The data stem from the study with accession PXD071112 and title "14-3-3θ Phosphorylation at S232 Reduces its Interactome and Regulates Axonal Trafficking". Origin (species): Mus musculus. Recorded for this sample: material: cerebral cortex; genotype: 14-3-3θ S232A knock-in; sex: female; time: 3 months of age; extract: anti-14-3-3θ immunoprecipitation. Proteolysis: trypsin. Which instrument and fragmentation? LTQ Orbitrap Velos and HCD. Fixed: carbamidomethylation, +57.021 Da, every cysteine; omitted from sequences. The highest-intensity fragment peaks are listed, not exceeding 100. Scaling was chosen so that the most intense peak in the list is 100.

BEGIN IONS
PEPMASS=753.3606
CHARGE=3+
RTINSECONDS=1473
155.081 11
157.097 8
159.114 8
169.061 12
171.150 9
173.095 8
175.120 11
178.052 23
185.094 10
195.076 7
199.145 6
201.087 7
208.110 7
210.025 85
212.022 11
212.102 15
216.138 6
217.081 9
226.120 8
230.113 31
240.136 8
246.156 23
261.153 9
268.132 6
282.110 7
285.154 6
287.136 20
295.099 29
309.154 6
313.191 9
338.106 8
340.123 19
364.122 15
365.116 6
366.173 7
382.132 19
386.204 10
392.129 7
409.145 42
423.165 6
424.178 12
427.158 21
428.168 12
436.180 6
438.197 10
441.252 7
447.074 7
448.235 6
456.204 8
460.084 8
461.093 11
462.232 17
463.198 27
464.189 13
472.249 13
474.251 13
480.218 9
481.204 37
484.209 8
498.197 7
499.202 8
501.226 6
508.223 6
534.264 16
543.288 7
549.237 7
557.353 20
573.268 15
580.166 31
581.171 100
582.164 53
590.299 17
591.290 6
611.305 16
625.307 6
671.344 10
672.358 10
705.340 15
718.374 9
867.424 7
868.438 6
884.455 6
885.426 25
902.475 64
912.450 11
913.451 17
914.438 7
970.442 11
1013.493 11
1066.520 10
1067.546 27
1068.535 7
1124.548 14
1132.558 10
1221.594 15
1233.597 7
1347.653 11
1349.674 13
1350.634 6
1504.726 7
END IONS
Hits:
#1 AD(-h2o)GNSVTQGVDTTQPSKQSNNK: 0.40
Measured neutral mass: 2257.060 Da
Peaks accounted for:
y2 +NK: 261.153
y4 +SN: 462.232
y5 +Q: 590.299
y6 +K: 718.374
y8 +PS: 902.475
y12: 1347.653
b2 +AD(-h2o): 169.061
b4 +GN: 340.123
b5 +S: 427.158
y5-NH3: 573.268
y5-NH3++: 287.136
y8-H2O: 884.455
y8-NH3: 885.426
y9-NH3: 1013.493
b5-H2O: 409.145
b6-H2O: 508.223
internal QGV: 285.154
internal VTQG: 386.204